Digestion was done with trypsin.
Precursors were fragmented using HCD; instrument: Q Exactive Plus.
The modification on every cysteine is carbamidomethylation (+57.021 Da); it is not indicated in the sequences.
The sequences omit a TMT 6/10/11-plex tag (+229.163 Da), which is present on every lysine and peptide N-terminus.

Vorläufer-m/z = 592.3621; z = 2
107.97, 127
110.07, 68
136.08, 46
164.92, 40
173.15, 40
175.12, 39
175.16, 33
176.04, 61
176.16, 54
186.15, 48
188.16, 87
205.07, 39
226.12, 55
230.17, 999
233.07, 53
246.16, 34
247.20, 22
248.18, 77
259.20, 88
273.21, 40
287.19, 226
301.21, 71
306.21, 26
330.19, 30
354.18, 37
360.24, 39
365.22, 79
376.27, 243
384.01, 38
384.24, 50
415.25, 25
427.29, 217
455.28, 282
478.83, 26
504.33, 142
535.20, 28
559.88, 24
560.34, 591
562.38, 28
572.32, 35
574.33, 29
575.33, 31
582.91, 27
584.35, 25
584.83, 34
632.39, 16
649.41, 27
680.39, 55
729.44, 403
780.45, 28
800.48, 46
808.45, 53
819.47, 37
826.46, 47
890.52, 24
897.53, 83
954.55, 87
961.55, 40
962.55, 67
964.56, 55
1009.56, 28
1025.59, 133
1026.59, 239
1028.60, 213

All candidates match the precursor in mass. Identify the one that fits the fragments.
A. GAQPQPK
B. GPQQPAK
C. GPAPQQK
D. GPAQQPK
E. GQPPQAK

The peptide is GPAPQQK (C).

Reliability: 0.99
Annotated peaks: 230.17 whole tag, 729.44 y4, 455.28 b3, 376.27 y1, 287.19 b1, 427.29 a3, 504.33 y2, 259.20 a1, 897.53 y6, 365.22 y4^2+, 680.39 b5, 808.45 b6, 384.24 b2, 800.48 y5, 354.18 internal-PQQ, 780.45 a6, 632.39 y3